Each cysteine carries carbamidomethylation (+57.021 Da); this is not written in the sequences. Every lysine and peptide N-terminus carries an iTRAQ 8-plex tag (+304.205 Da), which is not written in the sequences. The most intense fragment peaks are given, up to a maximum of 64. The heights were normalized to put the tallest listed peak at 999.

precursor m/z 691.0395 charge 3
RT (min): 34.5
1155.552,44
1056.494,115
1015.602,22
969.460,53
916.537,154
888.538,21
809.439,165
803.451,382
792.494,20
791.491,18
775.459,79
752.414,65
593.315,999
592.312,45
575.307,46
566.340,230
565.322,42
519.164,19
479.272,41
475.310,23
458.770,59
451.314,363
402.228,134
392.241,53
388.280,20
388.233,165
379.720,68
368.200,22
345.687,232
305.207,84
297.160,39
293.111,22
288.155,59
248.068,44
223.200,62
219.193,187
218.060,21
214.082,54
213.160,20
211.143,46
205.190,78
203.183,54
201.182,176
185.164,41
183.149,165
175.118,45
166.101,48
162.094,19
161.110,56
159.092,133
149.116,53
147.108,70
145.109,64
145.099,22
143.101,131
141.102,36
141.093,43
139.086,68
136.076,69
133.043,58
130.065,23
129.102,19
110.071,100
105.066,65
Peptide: SSNPIIVSCGWDK - firm, 99%
Mods: only the fixed ones; Elemental formula: C77[13C]14H147N23[15N]2O27S; Calculated monoisotopic mass: 2070.1029 Da; Intensity explained: 58%; Neutral mass: 2070.097 Da; Termini: one end was not made by the enzyme; Stretches of unproven order: P4-I5
Peak labels: 593.315 -> b3+; 803.451 -> b5+; 451.314 -> y1+; 566.340 -> y2+; 183.149 -> internal PI-CO; 809.439 -> y4+; 916.537 -> b6+; 159.092 -> W immonium; 1056.494 -> y6+; 305.207 -> tag ion; 775.459 -> a5+; 752.414 -> y3+; 133.043 -> C(cam) immonium; 969.460 -> y5+; 392.241 -> b1+; 575.307 -> b3-H2O+; 211.143 -> internal PI; 248.068 -> internal SC; 565.322 -> a3+; 185.164 -> internal IV-CO; 479.272 -> b2+; 1015.602 -> b7+; 368.200 -> y3-NH3++; 888.538 -> a6+; 213.160 -> internal IV; 519.164 -> internal CGWD

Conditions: The protease used was trypsin. What were the spectra measured on? Q Exactive.